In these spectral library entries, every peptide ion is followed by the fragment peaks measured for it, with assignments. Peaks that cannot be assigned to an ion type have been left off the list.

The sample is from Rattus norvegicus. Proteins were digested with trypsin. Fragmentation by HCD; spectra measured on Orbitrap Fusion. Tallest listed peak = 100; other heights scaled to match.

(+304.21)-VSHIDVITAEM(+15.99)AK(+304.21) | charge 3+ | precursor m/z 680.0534
145.097 1 internal TA-CO
173.092 2 internal TA
225.098 1 internal SH
229.118 1 internal ID
259.075 3 internal EM(+15.99)-H2O
277.085 1 internal EM(+15.99)
302.134 1 internal TAE
305.214 5 cleaved tag
305.685 5 b3-H2O++
314.690 21 b3++
366.177 1 internal HID
371.232 6 b4++
376.288 2 a1+
404.282 9 b1+
419.740 2 b5-H2O++
428.746 100 b5++
451.320 19 y1+
453.209 2 internal SHID
473.304 3 b2-H2O+
478.280 15 b6++
491.315 13 b2+
522.357 16 y2+
534.822 2 b7++
576.340 8 b8-H2O++
600.378 4 a3+
605.394 10 y3-CH4SO+
610.363 3 b3-H2O+
628.373 16 b3+
669.392 3 y3+
734.436 6 y4-CH4SO+
741.457 3 b4+
798.435 2 y4+
805.474 5 y5-CH4SO+
856.485 7 b5+
869.472 2 y5+
906.521 5 y6-CH4SO+
955.553 3 b6+
970.521 1 y6+
1019.607 1 y7-CH4SO+
Confidence: 0.99